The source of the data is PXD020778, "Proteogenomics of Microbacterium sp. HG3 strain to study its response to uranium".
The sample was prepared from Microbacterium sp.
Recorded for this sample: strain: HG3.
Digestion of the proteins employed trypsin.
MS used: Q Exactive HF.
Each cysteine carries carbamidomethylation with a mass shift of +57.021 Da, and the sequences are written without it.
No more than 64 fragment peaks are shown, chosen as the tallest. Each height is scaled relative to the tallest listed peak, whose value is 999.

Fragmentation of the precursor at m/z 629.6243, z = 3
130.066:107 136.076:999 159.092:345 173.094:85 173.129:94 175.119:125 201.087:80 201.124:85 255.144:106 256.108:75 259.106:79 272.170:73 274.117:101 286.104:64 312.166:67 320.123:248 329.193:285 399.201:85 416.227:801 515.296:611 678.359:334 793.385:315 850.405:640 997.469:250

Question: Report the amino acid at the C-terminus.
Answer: It is arginine (R).

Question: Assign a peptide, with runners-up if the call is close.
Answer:
  WSISDTAEFGDYVSGPR, confident, 99%

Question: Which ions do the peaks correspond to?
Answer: y1 = 175.119, y2 = 272.170, y3 = 329.193, y4 = 416.227, y5 = 515.296, y6 = 678.359, y7 = 793.385, y8 = 850.405, y9 = 997.469, b2 = 274.117, y2-NH3 = 255.144, y3-NH3 = 312.166, y4-NH3 = 399.201, b2-H2O = 256.108, int(TA) = 173.094, int(SI-CO) = 173.129, int(AE) = 201.087, int(SI) = 201.124, int(FGD) = 320.123, immonium Y = 136.076, immonium W = 159.092

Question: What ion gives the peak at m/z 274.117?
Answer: The peak at m/z 274.117 comes from b2, that is, the first 2 residues (WS), charge 1+.